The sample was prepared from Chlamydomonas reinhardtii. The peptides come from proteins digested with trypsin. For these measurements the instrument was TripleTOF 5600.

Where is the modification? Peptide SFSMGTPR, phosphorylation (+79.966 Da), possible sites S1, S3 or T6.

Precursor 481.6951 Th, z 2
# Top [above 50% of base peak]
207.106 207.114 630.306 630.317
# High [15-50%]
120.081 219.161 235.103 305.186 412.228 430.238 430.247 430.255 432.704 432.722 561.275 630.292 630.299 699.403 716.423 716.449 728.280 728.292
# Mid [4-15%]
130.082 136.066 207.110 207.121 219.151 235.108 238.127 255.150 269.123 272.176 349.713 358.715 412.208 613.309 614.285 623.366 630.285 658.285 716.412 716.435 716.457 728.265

The site is S3: SFS(+79.97)MGTPR. The site that agrees with b(2) at 235.108 and y(6) at 728.280 is S3 and not S1. y(4) at 430.238 and y(5) at 561.275 will fit S3 but will not fit T6.

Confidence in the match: very likely
Peak identities:
120.08 imm. F
207.11 y(4)-NH3²⁺
207.11 a(2)
235.11 b(2)
255.15 y(2)-NH3
272.18 y(2)
412.23 y(4)-H2O
430.24 y(4)
432.70 parent-H3PO4²⁺
561.28 y(5)
630.31 y(6)-H3PO4
728.28 y(6)